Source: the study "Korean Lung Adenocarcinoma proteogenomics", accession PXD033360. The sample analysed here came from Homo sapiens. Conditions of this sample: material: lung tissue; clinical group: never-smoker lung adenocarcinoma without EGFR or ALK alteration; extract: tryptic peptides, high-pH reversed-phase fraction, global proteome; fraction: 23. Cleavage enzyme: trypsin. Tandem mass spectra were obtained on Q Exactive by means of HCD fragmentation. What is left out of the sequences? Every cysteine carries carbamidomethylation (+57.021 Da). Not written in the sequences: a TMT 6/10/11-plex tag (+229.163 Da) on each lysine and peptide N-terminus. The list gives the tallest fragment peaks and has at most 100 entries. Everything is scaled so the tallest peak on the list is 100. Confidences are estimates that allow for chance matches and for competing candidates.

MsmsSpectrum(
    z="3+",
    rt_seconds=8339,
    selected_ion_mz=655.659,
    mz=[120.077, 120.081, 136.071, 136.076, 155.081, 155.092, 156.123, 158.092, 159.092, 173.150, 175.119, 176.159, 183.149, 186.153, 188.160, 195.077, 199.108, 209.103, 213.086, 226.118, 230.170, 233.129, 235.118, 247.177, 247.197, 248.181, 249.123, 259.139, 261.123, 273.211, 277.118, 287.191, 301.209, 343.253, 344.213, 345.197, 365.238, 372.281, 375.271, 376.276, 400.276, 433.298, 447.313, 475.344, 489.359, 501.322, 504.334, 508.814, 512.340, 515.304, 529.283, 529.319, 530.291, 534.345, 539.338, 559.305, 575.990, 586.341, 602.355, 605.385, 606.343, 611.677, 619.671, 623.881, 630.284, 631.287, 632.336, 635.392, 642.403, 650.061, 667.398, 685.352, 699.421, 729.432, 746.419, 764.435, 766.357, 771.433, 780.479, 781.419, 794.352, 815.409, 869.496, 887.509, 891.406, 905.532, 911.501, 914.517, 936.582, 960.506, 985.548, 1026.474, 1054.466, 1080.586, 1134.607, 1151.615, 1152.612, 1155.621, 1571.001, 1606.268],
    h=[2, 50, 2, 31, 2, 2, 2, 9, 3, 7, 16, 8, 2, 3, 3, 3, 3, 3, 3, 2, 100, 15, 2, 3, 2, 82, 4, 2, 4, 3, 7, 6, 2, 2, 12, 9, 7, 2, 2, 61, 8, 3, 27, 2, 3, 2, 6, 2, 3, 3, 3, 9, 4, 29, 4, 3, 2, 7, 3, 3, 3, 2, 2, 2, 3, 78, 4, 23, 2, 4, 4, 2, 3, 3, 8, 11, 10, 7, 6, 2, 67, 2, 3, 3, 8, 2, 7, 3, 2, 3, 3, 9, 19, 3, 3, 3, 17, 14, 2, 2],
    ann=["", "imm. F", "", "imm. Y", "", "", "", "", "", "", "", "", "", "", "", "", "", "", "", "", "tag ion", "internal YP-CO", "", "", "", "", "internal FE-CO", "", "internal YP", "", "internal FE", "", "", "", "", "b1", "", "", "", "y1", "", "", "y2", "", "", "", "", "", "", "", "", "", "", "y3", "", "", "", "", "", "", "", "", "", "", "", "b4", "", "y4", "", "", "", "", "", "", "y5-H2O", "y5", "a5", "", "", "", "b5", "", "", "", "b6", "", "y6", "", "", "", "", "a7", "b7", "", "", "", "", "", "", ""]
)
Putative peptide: DNGDYPYFETSAK 99%
Mods: only the fixed ones
Chemical formula: C83[13C]8H131N17[15N]2O29
Calculated monoisotopic mass: 1963.9569 Da
Backbone bonds with an ion: 10 of 12
Protein match: Ras-related protein Rab-9A (RAB9A, P51151)
Protein positions: 144-156
Order taken from the database: N2-D4